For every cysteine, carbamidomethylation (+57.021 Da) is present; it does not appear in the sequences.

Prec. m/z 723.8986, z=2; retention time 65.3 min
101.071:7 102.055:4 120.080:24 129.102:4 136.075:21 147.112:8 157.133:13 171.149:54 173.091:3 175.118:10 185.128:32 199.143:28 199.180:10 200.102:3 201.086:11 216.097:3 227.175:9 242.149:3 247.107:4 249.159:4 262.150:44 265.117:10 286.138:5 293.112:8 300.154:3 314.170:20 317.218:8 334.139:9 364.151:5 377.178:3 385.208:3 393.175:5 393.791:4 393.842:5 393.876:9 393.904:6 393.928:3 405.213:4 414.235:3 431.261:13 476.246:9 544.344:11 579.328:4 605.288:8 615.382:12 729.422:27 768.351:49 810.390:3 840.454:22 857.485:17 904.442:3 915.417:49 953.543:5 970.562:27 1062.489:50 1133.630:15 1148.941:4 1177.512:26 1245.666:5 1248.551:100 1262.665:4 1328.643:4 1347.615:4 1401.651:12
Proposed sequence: IAEYLQNALNGLK [near certain, 99%]
PTMs: none | Formula: C65H107N17O20 | Calculated mass: 1445.7878 Da | Share of listed intensity explained: 32% | Backbone bonds with an ion: 10 of 12 | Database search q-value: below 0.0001 | Observed mass: 1445.783 Da | Residues whose order the peaks leave open: I1-A2, G11-L12
Interpreted peaks:
* 101.071 = immonium Q
* 102.055 = immonium E
* 129.102 = y_1-H2O
* 136.075 = immonium Y
* 147.112 = y_1
* 157.133 = a_2
* 185.128 = b_2
* 314.170 = b_3
* 317.218 = y_3
* 364.151 = int. AEY
* 405.213 = int. YLQ
* 414.235 = y_4-NH3
* 431.261 = y_4
* 544.344 = y_5
* 615.382 = y_6
* 729.422 = y_7
* 840.454 = y_8-NH3
* 857.485 = y_8
* 953.543 = y_9-NH3
* 970.562 = y_9
* 1133.630 = y_10
* 1262.665 = y_11
Probable second peptide in the scan: VVADFFYEVDSR (2+, m/z 723.85): y_1 175.118, b_2 199.143, y_2 262.150, y_3 377.178, b_4 385.208, y_4 476.246, y_5 605.288, y_6 768.351, y_7 915.417, y_8 1062.489, y_9 1177.512, y_10 1248.551, y_11 1347.615

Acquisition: The sample is from Schistosoma mansoni. Recorded for this sample: material: esophageal fragment of adult worm; time: adult, 45 days after mouse infection. Proteins were cut into peptides with trypsin. Analysis was carried out on Q Exactive HF.